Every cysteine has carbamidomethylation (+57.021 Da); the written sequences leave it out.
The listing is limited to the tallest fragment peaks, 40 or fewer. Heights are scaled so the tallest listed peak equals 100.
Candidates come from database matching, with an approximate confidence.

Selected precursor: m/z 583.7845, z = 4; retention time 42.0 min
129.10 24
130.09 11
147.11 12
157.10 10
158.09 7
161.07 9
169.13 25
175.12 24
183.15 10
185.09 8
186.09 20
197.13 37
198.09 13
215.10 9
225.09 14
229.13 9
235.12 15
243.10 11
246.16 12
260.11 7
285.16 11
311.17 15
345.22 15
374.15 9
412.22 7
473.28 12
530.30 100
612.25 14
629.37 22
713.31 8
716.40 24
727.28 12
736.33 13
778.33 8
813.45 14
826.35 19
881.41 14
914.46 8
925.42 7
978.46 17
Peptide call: [+26.0157]-IGNTEDGAPHKEDEPSVGQVAR - probable, 90%
Theoretical neutral mass: 2331.1091 Da | Mass error: -0.1 ppm | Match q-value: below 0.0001 | Protein's organism: Homo sapiens | Order taken from the database: I1-G2, E5-G7, A8-E14
Fragment matches:
530.30 y5+
197.13 b2+
169.13 a2+
716.40 y7+
129.10 int VG-CO
175.12 y1+
629.37 y6+
186.09 int GQ
345.22 y3+
311.17 b3+
235.12 int PH
813.45 y8+
736.33 int PHKEDE
473.28 y4+
246.16 y2+
285.16 int VGQ
157.10 int VG
229.13 y2-NH3+
185.09 int PS
713.31 b7+
412.22 b4+
158.09 y1-NH3+

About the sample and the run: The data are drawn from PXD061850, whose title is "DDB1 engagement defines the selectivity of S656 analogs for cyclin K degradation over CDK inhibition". Source species: Homo sapiens. The sample: strain: OCI-AML5; material: cells. The peptides come from proteins digested with trypsin. Which instrument and fragmentation? Q Exactive HF and HCD.